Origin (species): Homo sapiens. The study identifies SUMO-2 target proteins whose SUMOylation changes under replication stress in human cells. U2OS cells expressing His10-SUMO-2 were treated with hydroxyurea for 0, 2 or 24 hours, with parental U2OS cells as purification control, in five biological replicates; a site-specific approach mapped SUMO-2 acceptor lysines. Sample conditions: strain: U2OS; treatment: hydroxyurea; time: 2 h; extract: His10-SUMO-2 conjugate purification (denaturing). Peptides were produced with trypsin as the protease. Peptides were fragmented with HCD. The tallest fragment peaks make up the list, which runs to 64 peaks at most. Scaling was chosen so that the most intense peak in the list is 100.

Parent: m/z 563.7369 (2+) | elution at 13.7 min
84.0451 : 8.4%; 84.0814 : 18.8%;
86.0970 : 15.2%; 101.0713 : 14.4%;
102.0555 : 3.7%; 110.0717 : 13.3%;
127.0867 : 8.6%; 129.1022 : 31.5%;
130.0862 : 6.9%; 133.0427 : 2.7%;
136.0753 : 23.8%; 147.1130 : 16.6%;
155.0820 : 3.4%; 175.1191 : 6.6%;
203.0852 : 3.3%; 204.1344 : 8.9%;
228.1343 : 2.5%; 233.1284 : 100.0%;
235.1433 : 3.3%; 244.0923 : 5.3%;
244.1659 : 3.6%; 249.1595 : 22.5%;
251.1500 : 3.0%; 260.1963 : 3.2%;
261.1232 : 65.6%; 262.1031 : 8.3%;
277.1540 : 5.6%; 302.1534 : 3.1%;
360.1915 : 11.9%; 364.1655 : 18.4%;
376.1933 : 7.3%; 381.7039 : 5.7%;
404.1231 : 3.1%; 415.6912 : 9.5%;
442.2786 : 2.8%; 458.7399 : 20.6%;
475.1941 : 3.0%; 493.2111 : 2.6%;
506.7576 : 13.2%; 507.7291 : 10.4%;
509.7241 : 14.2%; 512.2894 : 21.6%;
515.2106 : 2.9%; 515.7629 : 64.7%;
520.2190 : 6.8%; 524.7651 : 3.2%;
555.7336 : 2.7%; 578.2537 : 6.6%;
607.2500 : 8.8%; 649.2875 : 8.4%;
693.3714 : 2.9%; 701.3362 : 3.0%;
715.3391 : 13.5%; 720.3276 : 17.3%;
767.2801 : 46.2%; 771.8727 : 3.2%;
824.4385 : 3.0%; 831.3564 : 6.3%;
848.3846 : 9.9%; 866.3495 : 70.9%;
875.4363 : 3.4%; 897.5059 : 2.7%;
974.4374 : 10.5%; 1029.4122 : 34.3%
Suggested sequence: not identified
Precursor neutral mass: 1125.459 Da